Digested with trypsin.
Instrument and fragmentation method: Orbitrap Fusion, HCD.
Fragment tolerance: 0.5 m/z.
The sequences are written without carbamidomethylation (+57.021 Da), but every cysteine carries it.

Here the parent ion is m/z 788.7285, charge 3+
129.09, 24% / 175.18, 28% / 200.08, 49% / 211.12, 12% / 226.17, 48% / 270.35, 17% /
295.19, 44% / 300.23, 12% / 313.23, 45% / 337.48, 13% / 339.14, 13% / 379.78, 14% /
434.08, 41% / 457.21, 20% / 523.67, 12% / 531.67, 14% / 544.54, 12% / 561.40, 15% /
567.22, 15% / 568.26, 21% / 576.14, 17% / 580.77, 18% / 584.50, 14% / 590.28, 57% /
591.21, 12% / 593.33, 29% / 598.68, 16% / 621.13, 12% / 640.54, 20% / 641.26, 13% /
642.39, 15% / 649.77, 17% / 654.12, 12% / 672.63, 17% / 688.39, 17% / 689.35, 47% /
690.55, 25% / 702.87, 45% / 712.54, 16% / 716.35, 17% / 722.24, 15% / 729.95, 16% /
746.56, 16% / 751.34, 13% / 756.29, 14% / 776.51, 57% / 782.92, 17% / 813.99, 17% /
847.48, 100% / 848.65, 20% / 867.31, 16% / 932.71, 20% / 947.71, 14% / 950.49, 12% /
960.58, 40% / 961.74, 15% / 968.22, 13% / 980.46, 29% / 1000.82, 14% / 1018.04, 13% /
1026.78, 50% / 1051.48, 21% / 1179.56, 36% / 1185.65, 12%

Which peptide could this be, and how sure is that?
{"AKIPGCTYCQPQIASVGVTEGK": "high, 99%"}

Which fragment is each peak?
  847.48 y9
  590.28 y6
  776.51 y8
  1026.78 y19++
  200.08 b2
  689.35 y7
  313.23 b3
  702.87 b12++
  295.19 b3-H2O
  434.08 y4
  960.58 y10
  1179.56 b10
  593.33 y12++
  690.55 y7 M+1
  129.09 y1-H2O
  1051.48 b9
  848.65 y9 M+1
  782.92 p-H2O+++
  961.74 y10 M+1
  584.50 y12-H2O++
  591.21 y6 M+1
  1185.65 y12

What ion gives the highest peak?
What appears at m/z 847.48 is y9, namely the last 9 residues (ASVGVTEGK), charge 1+.

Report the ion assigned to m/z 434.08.
The signal at m/z 434.08 corresponds to y4, namely the last 4 residues (TEGK), charge 1+.

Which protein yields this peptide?
Dihydrolipoyl dehydrogenase (pdhD, Q8KTE6), residues 358 to 379; number of other genes with the same peptide: 2.

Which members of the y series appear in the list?
y4, y6, y7, y8, y9, y10, y12 and y19.